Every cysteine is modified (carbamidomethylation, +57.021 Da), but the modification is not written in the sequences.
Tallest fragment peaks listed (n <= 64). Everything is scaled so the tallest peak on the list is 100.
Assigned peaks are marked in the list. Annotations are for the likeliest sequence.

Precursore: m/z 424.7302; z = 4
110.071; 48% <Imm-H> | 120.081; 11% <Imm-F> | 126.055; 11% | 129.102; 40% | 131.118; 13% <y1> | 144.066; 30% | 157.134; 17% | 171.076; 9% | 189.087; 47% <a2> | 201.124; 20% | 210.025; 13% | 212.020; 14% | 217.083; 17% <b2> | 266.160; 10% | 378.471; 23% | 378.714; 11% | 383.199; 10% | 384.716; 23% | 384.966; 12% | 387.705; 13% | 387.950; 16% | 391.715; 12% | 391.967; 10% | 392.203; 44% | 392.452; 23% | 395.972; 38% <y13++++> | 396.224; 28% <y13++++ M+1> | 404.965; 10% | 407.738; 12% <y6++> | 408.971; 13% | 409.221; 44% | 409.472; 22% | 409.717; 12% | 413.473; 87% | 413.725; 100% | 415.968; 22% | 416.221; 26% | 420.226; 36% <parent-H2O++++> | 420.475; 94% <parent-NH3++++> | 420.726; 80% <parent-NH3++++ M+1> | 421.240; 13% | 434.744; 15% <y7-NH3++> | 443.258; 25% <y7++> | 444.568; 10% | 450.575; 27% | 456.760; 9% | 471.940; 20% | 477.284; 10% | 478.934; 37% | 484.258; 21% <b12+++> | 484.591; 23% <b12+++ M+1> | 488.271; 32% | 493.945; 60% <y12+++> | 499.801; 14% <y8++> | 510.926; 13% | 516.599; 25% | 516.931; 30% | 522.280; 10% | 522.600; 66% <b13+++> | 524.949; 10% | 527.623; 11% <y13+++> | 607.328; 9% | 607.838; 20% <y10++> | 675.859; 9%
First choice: DTHKSEIAHRFKDL-(-0.98)
ID confidence: near certain
Modified residues: amidation on the C-terminus
Formula: C74H118N24O22
Matched intensity: 41%
Protein match: Albumin (ALB, P02769)
Species: Bos taurus

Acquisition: Organism: Homo sapiens. Conditions of this sample: genotype: wild type. Digestion enzyme: none used. The experiment used Orbitrap Exploris 480 as its mass spectrometer.